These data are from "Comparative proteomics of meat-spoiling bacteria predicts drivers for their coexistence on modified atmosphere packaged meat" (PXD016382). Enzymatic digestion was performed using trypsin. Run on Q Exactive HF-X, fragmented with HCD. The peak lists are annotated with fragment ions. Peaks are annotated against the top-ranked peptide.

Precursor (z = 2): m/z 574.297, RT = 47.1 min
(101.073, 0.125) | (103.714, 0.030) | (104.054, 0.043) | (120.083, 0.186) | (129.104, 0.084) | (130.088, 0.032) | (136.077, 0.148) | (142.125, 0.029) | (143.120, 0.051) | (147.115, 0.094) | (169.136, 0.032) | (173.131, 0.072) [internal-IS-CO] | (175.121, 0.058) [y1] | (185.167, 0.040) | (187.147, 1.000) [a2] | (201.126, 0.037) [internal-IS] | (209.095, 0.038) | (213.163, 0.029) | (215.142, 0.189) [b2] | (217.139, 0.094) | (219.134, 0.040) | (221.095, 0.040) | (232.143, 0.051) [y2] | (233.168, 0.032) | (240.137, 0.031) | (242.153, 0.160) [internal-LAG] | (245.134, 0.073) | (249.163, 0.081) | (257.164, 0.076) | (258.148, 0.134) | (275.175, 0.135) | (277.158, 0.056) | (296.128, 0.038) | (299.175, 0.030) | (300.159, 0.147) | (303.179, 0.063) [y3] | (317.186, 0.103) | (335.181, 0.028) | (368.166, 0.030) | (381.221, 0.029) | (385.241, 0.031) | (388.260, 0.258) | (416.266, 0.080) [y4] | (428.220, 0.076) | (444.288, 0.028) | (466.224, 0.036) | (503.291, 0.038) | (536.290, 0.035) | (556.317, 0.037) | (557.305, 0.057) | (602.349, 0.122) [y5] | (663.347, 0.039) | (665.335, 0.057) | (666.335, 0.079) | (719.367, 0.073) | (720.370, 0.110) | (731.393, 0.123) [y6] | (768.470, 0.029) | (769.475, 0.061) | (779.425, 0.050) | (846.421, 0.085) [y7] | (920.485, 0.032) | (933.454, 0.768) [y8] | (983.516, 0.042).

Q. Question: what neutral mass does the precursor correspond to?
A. With 1.00728 as the proton mass, (m/z − 1.00728) × 2 = 1146.579 Da.

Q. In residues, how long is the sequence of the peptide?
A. Residues: 10.

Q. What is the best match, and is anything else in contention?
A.
1. TISDEWLAGR [0.99]

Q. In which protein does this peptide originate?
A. Bifunctional lysylphosphatidylglycerol flippase/synthetase MprF (mprF, A0AB35FXS8, Leuconostoc gelidum), residues 668 to 677 (shared; other genes: 1).

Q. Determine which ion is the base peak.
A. m/z 187.147 is a2: the first 2 residues (TI), charge 1+, minus CO.

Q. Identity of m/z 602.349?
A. Peak m/z 602.349 -> y5: the last 5 residues (WLAGR), charge 1+.